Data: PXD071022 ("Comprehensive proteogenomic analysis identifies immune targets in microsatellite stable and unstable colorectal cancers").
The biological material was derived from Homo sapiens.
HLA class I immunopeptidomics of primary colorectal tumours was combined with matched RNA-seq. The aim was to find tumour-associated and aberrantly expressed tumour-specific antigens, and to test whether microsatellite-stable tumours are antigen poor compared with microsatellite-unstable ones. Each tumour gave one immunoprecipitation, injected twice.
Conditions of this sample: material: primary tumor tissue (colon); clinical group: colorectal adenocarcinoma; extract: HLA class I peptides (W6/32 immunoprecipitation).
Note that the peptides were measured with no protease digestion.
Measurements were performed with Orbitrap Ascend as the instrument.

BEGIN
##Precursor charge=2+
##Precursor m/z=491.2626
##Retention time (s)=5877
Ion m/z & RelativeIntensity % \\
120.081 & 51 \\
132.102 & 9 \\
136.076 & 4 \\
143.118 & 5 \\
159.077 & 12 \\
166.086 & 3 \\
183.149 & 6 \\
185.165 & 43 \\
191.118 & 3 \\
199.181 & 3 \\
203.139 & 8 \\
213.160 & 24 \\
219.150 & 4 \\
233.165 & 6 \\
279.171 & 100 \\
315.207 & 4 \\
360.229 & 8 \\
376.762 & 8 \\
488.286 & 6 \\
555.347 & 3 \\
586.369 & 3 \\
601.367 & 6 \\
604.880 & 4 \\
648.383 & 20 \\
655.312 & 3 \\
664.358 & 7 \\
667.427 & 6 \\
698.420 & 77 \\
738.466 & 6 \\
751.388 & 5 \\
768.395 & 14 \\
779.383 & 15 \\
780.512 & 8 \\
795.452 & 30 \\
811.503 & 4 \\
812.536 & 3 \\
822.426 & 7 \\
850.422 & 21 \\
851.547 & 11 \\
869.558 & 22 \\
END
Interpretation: DAFARAFAL - 0.99
PTMs: none; Elemental formula: C46H68N12O12; Calculated monoisotopic mass: 980.5080 Da; Bonds covered: 4 of 8; Taxon: Homo sapiens; Observed mass: 980.511 Da; Order not shown by the fragments: D1-A2, A4-F7
Ion assignments:
120.081  immonium F
795.452  y7
850.422  b8
648.383  y6
779.383  b7
159.077  a2
132.102  y1
203.139  y2
822.426  a8
751.388  a7
Likely also present: IGLIRNLAL, charge 2, m/z 491.82; its peaks: y5 586.369, b6 667.427, b7 780.512, y7 812.536, b8 851.547, y8 869.558